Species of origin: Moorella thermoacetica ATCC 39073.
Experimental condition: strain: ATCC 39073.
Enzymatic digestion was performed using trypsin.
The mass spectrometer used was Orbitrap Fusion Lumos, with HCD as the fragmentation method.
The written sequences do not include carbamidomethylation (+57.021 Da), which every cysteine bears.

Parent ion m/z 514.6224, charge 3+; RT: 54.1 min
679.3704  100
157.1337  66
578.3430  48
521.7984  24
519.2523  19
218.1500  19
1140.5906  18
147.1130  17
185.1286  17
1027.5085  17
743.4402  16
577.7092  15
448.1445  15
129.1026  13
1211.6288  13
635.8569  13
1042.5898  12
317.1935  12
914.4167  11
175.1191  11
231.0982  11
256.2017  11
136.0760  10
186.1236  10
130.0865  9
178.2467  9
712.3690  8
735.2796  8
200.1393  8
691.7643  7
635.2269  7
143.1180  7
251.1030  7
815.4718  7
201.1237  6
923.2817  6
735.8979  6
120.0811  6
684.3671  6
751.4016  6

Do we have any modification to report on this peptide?
No, there is none to report.

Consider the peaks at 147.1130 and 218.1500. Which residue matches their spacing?
Measured gap 71.0370 versus residue mass 71.0371: a match to alanine (A).

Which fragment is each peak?
147.1130 = y1, 218.1500 = y2, 1042.5898 = y9, 521.7984 = y9++, 578.3430 = y10++, 635.8569 = y11++, 679.3704 = y12++, 185.1286 = b2, 1211.6288 = b11, 129.1026 = y1-H2O, 130.0865 = y1-NH3, 200.1393 = y2-H2O, 201.1237 = y2-NH3, 157.1337 = a2

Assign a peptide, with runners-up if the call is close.
ALSDLPSREELLAK (0.99)

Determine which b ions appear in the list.
b2 and b11.

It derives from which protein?
Large ribosomal subunit protein uL10 (rplJ, Q2RFN7), residues 125 to 138 (other genes whose proteins hold it: 1).